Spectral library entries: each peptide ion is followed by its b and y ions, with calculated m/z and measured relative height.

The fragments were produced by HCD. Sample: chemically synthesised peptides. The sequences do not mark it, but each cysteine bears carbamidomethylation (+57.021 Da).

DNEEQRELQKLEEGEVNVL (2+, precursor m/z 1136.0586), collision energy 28
230.077:8 = b_2
231.170:4 = y_2
345.213:5 = y_3
359.120:9 = b_3
444.282:4 = y_4
488.162:7 = b_4
630.346:7 = y_6
692.347:9 = b_11^2+
756.868:12 = b_12^2+
759.388:13 = y_7
772.322:16 = b_6
821.389:20 = b_13^2+
849.900:9 = b_14^2+
888.431:14 = y_8
892.481:12 = y_15^2+
901.365:21 = b_7
914.421:48 = b_15^2+
957.002:10 = y_16^2+
963.956:62 = b_16^2+
1001.515:10 = y_9
1014.449:58 = b_8
1020.977:93 = b_17^2+
1070.511:100 = b_18^2+
1078.545:45 = y_18^2+
1129.610:14 = y_10
1142.507:90 = b_9
1257.668:7 = y_11
1270.602:27 = b_10
1383.686:12 = b_11

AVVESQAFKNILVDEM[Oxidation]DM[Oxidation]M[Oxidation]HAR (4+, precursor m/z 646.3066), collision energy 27
171.113:44 = b_2
175.119:8 = y_1
246.156:5 = y_2
270.181:8 = b_3
399.224:4 = b_4
534.699:5 = y_8^2+
537.783:7 = b_10^2+
592.212:19 = y_9^2+
594.325:5 = b_11^2+
641.747:28 = y_10^2+
656.971:4 = y_16^3+
698.289:24 = y_11^2+
699.657:5 = y_17^3+
728.668:31 = y_18^3+
771.682:40 = y_19^3+
803.369:3 = b_21^3+
804.705:100 = y_20^3+
811.852:4 = y_13^2+
832.420:8 = b_8
875.900:4 = y_14^2+
949.434:7 = y_15^2+
960.515:3 = b_9
1074.558:5 = b_10
1092.498:9 = y_18^2+
1157.019:4 = y_19^2+
1183.418:5 = y_9

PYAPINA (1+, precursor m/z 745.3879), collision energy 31
204.098:33 = y_2
261.123:38 = b_2
317.182:7 = y_3
332.160:45 = b_3
414.235:100 = y_4
429.213:15 = b_4
485.272:26 = y_5
542.297:9 = b_5

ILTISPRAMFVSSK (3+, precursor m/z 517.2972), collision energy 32
147.113:9 = y_1
227.175:14 = b_2
234.145:11 = y_2
321.177:14 = y_3
328.223:2 = b_3
420.245:3 = y_4
511.776:4 = y_9^2+
555.292:16 = y_10^2+
567.314:2 = y_5
611.834:15 = y_11^2+
662.358:100 = y_12^2+
718.900:32 = y_13^2+
1022.545:3 = y_9
1109.577:5 = y_10

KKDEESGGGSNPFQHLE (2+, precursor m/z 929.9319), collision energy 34
148.060:7 = y_1
257.197:21 = b_2
261.145:12 = y_2
372.224:15 = b_3
398.203:100 = y_3
501.267:11 = b_4
526.262:13 = y_4
545.244:4 = b_11^2+
593.770:7 = b_12^2+
630.309:19 = b_5
667.305:8 = b_13^2+
673.330:6 = y_5
717.341:13 = b_6
731.334:14 = b_14^2+
770.383:39 = y_6
774.363:9 = b_7
799.863:33 = b_15^2+
831.384:4 = b_8
856.405:24 = b_16^2+
865.884:13 = y_16^2+
884.426:6 = y_7
888.406:4 = b_9
975.438:7 = b_10
1028.480:5 = y_9
1085.501:3 = y_10
1089.481:37 = b_11
1142.522:9 = y_11
1229.555:9 = y_12
1333.602:10 = b_13
1461.661:12 = b_14

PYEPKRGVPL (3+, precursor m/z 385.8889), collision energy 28
132.102:7 = y_1
229.155:100 = y_2
261.123:42 = b_2
383.750:54 = y_7^2+
385.245:7 = y_4
386.211:32 = b_6^2+
390.166:35 = b_3
414.722:13 = b_7^2+
448.272:2 = y_8^2+
464.256:83 = b_8^2+
512.782:5 = b_9^2+
529.803:31 = y_9^2+
541.346:4 = y_5
669.441:3 = y_6
766.493:32 = y_7
828.436:2 = b_7
927.505:3 = b_8

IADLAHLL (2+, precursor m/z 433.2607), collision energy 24
132.102:6 = y_1
185.128:46 = b_2
245.186:4 = y_2
300.155:12 = b_3
311.171:3 = b_6^2+
367.713:5 = b_7^2+
382.245:8 = y_3
413.239:1 = b_4
453.282:9 = y_4
566.366:11 = y_5
621.336:14 = b_6
681.393:100 = y_6
734.420:5 = b_7
752.430:82 = y_7

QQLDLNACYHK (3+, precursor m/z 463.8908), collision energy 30
147.113:22 = y_1
257.124:8 = b_2
284.172:35 = y_2
304.136:10 = y_4^2+
339.655:20 = y_5^2+
370.208:2 = b_3
396.677:25 = y_6^2+
447.235:34 = y_3
453.219:33 = y_7^2+
485.235:15 = b_4
510.732:39 = y_8^2+
567.274:28 = y_9^2+
598.320:8 = b_5
607.266:71 = y_4
678.303:100 = y_5
792.346:67 = y_6
905.430:17 = y_7
1020.457:16 = y_8

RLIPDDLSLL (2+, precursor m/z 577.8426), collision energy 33
132.102:15 = y_1
245.186:27 = y_2
383.277:57 = b_3
455.753:12 = b_8^2+
595.356:17 = b_5
710.383:95 = b_6
772.409:4 = y_7
823.467:32 = b_7
910.499:100 = b_8
1023.583:25 = b_9

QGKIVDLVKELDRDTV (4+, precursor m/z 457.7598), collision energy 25
118.086:13 = y_1
219.134:3 = y_2
263.671:3 = b_5^2+
396.559:5 = y_10^3+
427.266:3 = b_4
488.259:36 = y_8^2+
490.262:10 = y_4
537.302:5 = b_14^3+
537.793:46 = y_9^2+
567.324:31 = y_15^3+
570.984:15 = b_15^3+
594.335:54 = y_10^2+
605.289:15 = y_5
641.362:5 = b_6
651.849:100 = y_11^2+
701.383:13 = y_12^2+
718.373:13 = y_6
757.925:8 = y_13^2+
847.416:21 = y_7
975.511:8 = y_8

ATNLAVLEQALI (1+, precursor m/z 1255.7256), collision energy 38
173.092:14 = b_2
287.135:90 = b_3
400.219:100 = b_4
471.256:76 = b_5
570.325:35 = b_6
683.409:11 = b_7

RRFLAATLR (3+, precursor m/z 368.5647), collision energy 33
157.108:16 = b_2^2+
175.119:100 = y_1
230.643:6 = b_3^2+
287.185:4 = b_4^2+
288.203:12 = y_2
313.210:2 = b_2
322.708:22 = y_6^2+
358.222:16 = b_6^2+
389.251:59 = y_3
408.746:30 = b_7^2+
460.288:47 = y_4
465.288:6 = b_8^2+
474.293:12 = y_8^2+
531.325:47 = y_5
644.409:11 = y_6
791.477:7 = y_7